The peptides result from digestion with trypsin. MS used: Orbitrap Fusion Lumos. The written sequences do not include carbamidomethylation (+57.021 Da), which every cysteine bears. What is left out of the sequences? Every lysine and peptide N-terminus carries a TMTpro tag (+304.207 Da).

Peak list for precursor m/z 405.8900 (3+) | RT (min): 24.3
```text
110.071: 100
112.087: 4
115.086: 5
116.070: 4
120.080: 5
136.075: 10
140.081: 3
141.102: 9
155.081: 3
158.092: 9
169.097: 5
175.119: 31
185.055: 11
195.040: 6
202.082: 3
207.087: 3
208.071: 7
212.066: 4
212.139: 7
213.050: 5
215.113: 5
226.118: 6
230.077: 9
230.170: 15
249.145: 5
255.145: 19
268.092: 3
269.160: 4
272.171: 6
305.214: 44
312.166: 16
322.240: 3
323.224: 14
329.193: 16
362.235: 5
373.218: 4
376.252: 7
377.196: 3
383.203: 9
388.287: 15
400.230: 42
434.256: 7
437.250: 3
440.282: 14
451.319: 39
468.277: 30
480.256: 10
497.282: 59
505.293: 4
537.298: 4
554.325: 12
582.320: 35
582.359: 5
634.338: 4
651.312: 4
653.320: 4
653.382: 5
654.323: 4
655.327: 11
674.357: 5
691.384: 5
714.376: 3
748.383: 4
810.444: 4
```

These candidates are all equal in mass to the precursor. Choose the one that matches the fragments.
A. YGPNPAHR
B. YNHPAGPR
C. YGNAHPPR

B
Number of matched b and y ions: 3 for A, 10 for B and 4 for C.

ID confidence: confident, 99%
Ion assignments:
immonium H 110.071
immonium R-NH3 112.087
immonium Y 136.075
PA-CO internal 141.102
GP internal 155.081
y1-NH3 158.092
PA internal 169.097
y1 175.119
PAG internal 226.118
y5²⁺ 249.145
y2-NH3 255.145
y2 272.171
whole tag 305.214
y3-NH3 312.166
y3 329.193
y4-NH3 383.203
y4 400.230
a1 440.282
b1 468.277
y5-NH3 480.256
y5 497.282
a2 554.325
b2 582.320
y6 634.338
a3 691.384
y7 748.383